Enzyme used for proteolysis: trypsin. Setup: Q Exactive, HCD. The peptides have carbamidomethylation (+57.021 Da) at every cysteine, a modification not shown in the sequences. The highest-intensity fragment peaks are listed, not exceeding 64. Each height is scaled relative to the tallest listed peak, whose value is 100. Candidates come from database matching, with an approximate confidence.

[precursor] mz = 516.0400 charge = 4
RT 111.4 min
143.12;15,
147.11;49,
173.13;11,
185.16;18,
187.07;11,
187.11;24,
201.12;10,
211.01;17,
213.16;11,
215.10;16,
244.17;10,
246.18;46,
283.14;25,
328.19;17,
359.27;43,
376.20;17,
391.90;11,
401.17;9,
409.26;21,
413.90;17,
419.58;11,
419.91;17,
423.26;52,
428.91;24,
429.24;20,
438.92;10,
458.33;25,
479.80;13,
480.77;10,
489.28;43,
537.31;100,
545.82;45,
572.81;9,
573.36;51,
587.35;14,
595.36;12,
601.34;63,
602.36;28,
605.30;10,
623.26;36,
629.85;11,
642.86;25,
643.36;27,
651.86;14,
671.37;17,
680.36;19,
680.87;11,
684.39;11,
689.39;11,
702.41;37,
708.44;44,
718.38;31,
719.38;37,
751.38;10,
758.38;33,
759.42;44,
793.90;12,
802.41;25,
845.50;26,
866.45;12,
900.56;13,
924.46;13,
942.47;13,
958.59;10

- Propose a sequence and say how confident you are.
  1. LERPVIHIDQTGEN(+0.98)VIVK (confidence 99%)

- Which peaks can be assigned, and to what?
  147.11 = y1; 185.16 = internal VI-CO; 187.07 = internal GE; 187.11 = internal N(+0.98)V-CO; 213.16 = internal VI; 215.10 = internal N(+0.98)V; 246.18 = y2; 328.19 = internal N(+0.98)VI; 359.27 = y3; 401.17 = internal GEN(+0.98)V; 423.26 = b7++; 458.33 = y4; 479.80 = b8++; 537.31 = b9++; 573.36 = y5; 595.36 = b5; 601.34 = b10++; 642.86 = b11-H2O++; 643.36 = b11-H2O++ isotope; 651.86 = b11++; 671.37 = b12-H2O++; 684.39 = y6-H2O; 702.41 = y6; 708.44 = b6; 759.42 = y7; 793.90 = b14-NH3++; 802.41 = b14++; 845.50 = b7; 958.59 = b8

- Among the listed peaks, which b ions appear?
  b5, b6, b7, b8, b9, b10, b11 and b14.